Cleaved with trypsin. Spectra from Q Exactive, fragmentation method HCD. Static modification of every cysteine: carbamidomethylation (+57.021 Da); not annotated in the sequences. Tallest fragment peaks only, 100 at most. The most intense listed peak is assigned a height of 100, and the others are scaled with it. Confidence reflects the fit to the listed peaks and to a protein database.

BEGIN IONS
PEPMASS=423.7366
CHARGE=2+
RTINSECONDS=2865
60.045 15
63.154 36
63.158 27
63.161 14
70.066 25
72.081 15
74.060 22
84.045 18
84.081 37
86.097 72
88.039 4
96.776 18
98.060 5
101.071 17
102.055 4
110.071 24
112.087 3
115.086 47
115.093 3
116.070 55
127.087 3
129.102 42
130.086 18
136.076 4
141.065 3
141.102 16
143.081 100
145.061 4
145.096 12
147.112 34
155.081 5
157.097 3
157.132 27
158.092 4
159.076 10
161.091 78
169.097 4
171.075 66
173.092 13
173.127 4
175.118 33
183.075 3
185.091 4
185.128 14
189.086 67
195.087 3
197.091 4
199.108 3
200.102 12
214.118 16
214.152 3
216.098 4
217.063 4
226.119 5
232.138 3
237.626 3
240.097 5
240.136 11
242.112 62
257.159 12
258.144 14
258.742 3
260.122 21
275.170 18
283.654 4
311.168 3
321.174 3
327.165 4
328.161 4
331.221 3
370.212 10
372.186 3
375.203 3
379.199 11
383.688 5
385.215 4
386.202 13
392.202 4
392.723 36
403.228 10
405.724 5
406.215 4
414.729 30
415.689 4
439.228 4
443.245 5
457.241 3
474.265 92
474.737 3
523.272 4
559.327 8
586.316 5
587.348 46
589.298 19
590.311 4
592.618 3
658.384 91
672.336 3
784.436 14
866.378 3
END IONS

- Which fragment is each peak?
  60.045: a1, 74.060: imm T, 84.045: imm Q-NH3, 84.081: imm K-NH3, 86.097: imm L/I, 101.071: imm Q, 129.102: y1-H2O, 130.086: y1-NH3, 145.096: int. TA-CO, 147.112: y1, 155.081: int. TA-H2O, 157.132: int. AI-CO, 161.091: a2, 171.075: b2-H2O, 173.092: int. TA, 185.128: int. AI, 189.086: b2, 200.102: int. AQ, 242.112: b3-H2O, 257.159: y2-H2O, 258.144: y2-NH3, 260.122: b3, 275.170: y2, 328.161: int. AQQ, 385.215: y3-H2O, 386.202: y3-NH3, 403.228: y3, 414.729: prec-H2O++, 457.241: y4-NH3, 474.265: y4, 587.348: y5, 658.384: y6

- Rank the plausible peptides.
  STAIAQQK
Confidence: 99%
Lower-ranked matches: none in contention

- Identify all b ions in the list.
  b2 and b3.